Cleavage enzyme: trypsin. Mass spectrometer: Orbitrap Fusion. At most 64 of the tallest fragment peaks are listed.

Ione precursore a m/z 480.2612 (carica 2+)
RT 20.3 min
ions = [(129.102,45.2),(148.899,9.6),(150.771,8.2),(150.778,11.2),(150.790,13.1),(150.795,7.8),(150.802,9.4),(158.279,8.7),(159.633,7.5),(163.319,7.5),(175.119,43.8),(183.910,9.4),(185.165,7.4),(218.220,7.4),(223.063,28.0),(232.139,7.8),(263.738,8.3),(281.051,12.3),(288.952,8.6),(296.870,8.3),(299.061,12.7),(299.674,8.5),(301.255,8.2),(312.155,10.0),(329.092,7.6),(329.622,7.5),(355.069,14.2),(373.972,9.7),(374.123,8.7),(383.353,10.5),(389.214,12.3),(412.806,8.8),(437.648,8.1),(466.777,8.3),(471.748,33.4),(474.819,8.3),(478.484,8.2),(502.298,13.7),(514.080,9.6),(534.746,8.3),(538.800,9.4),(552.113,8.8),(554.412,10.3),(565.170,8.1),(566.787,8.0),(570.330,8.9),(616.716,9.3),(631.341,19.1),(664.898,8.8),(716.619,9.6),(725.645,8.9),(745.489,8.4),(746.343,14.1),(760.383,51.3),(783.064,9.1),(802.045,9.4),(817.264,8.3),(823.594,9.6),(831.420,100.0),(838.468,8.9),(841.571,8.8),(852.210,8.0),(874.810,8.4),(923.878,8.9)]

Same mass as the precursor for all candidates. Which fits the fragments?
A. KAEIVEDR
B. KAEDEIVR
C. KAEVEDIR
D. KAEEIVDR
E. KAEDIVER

D
The number of matched b and y ions is 4 for A, 4 for B, 4 for C, 6 for D and 4 for E.

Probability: 0.99
Annotated peaks:
175.119,y1
312.155,b3-NH3
389.214,y3
471.748,parent-NH3++
502.298,y4
631.341,y5
760.383,y6
831.420,y7